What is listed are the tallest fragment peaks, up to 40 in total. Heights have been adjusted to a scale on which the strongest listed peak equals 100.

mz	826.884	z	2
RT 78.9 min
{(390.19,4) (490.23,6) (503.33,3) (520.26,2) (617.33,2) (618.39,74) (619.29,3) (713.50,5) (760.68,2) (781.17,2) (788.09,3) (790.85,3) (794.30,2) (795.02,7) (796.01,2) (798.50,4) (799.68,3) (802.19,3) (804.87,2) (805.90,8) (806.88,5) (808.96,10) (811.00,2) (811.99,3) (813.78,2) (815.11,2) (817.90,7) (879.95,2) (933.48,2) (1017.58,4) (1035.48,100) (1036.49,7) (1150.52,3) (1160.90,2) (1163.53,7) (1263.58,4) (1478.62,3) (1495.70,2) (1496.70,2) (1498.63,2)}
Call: (tmt)-C(cam)LDPSMTEWER, 0.99
Molecular formula: C67[13C]4H110N17[15N]O23S2 | Matched intensity: 72% | Protein: G patch domain-containing protein 1 (GPATCH1, Q9BRR8) | Residues: 534-544 | Taxon: Homo sapiens | Precursor neutral mass: 1651.753 Da
What each peak is:
- y3, 490.23
- y4, 619.29
- y8, 1035.48
- y9, 1150.52
- y10, 1263.58
- b1, 390.19
- b2, 503.33
- b3, 618.39
- b6, 933.48
- b8, 1163.53
- b10, 1478.62
- p-H2O++, 817.90
- y8 iso1, 1036.49

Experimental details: Sample from Homo sapiens. Experimental condition: fraction: 17. Proteins were proteolysed with trypsin. Note that the data were acquired on Orbitrap Fusion Lumos with CID fragmentation. The fragment scans are low resolution (about ±0.5 m/z).